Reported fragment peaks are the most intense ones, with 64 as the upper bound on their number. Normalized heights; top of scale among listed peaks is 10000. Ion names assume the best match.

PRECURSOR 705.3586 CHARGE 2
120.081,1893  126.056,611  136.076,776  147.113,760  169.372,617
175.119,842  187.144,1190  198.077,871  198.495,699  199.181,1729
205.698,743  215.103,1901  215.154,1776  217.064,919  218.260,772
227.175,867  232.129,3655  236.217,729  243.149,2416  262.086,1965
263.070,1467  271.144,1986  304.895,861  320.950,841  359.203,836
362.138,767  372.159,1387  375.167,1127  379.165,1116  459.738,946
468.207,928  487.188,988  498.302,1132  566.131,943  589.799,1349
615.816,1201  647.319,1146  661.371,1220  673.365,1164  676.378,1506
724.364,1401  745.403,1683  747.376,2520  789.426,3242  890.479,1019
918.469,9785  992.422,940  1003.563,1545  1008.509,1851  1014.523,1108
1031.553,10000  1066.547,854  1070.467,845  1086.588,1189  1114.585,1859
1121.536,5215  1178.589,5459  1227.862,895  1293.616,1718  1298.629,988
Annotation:
immonium Y	136.076
a2	199.181
y2-17	215.103
b2	227.175
y2	232.129
M[Oxidation]N internal	262.086
y3-17	362.138
LM[Oxidation]N internal	375.167
y3	379.165
b7(2+)	459.738
b4	498.302
b9(2+)	589.799
b5	661.371
b6	789.426
a7	890.479
b7	918.469
a8	1003.563
b8-17	1014.523
b8	1031.553
b9-64	1114.585
b9	1178.589
Match: LLRDYQELM[Oxidation]NV (prob. 99%)
Modified residues: oxidation on M9
Chemical formula: C61H100N16O20S
Precursor error: +0.4 ppm
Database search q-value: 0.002
Cleavage: one end was not made by the enzyme

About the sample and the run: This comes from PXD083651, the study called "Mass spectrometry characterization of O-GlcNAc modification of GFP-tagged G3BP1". Organisms in this study: Homo sapiens and Rattus norvegicus. Sample conditions: strain: H9c2; material: cardiomyoblast cells, GFP-Trap eluate gel band; genotype: overexpression of human EGFP-G3BP1 (adenovirus); dose: MOI 50; time: 24 h after transduction; medium: DMEM with 10% fetal bovine serum; extract: GFP-Trap pull-down, in-gel trypsin digest; fraction: gel bands a-b (~79 kDa doublet). Digestion was done with trypsin. Note that the data were acquired on Orbitrap Fusion Lumos with HCD fragmentation.